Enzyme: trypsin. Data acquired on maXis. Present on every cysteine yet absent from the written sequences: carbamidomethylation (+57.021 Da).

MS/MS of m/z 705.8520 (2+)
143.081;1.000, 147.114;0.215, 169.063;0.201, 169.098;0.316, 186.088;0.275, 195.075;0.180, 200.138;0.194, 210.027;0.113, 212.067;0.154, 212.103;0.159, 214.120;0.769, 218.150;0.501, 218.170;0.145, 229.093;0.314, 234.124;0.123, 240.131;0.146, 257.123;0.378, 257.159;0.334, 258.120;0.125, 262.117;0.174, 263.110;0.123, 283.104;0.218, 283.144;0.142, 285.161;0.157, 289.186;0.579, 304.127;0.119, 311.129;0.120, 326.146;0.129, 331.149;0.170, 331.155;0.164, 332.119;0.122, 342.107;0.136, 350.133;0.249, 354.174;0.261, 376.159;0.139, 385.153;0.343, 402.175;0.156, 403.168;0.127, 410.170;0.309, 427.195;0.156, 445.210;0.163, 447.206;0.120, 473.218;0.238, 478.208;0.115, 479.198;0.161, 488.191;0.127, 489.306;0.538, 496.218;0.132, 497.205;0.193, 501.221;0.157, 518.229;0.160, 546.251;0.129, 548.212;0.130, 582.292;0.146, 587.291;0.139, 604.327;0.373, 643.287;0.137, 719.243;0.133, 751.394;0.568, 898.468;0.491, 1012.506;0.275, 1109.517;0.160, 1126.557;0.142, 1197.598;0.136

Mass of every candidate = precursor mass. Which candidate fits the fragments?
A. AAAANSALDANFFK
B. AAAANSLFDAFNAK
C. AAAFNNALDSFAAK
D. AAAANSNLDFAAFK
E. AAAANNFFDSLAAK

Answer: E
For the b and y ions, the match counts are 7 for A, 8 for B, 7 for C, 7 for D and 13 for E.

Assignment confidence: confident
Interpreted peaks:
mz,ion
143.081,b2
147.114,y1
186.088,internal AN
200.138,y2-H2O
214.120,b3
218.150,y2
229.093,internal NN
234.124,internal NF-CO
257.123,internal AAN
257.159,a4
262.117,internal NF
285.161,b4
289.186,y3
350.133,internal FDS
410.170,internal FFD
489.306,y5
496.218,b6-NH3
497.205,internal FFDS
604.327,y6
643.287,b7-NH3
751.394,y7
898.468,y8
1012.506,y9
1109.517,y10-NH3
1126.557,y10
1197.598,y11